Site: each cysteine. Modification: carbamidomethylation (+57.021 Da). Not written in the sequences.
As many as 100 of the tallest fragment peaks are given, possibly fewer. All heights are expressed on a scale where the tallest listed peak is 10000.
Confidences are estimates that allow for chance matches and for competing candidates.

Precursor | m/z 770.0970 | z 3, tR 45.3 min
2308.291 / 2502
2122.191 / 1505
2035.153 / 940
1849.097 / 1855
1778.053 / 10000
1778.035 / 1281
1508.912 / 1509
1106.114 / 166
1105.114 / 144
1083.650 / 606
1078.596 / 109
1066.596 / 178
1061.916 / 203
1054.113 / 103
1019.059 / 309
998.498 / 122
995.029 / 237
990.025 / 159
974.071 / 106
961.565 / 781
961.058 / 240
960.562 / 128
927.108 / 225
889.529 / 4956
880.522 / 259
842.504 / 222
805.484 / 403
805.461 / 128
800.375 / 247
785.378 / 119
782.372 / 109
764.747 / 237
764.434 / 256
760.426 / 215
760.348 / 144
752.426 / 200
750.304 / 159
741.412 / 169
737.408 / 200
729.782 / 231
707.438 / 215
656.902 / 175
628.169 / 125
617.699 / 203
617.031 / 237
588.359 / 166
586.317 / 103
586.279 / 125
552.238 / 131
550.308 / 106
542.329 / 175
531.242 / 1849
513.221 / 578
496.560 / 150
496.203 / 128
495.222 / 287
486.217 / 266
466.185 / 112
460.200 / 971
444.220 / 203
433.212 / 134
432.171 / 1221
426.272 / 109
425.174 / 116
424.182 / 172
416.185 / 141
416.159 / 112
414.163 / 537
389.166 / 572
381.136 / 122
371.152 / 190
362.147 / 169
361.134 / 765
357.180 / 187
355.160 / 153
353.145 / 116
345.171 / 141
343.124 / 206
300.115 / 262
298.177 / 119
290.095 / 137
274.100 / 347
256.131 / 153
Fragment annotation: 760.426 y7, 1083.650 y10, 542.329 y10++, 656.902 y12++, 1508.912 y14, 805.484 y15++, 1778.053 y17, 889.529 y17++, 1849.097 y18, 960.562 y19++, 2035.153 y20, 2122.191 y21, 1105.114 y22++, 389.166 b4, 460.200 b5, 531.242 b6, 800.375 b9, 880.522 y17-H2O++, 256.131 b3-H2O, 371.152 b4-H2O, 782.372 b9-H2O, 764.434 parent-NH3+++, 2308.291 parent, 274.100 int(SDA), 290.095 int(SSD), 298.177 int(TPV), 355.160 int(DAAP), 361.134 int(SSDA), 426.272 int(PVTK), 961.058 y19++ iso1
Peptide matches: {"VSSDAAPATPVTKPLINLSGLTR": "99%"}
PTMs: none
Calculated monoisotopic mass: 2307.2798 Da
Backbone bonds with an ion: 11 of 22
Species: Caulobacter vibrioides
Order taken from the database: P7-A8, P10-V11, T12-K13, P14-I16, N17-R23

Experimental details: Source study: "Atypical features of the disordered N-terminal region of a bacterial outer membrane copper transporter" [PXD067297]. The sample comes from Caulobacter vibrioides NA1000. Sample details: strain: NA1000; medium: PYE. Protease for the digest: trypsin. Tandem mass spectra were obtained on timsTOF Pro.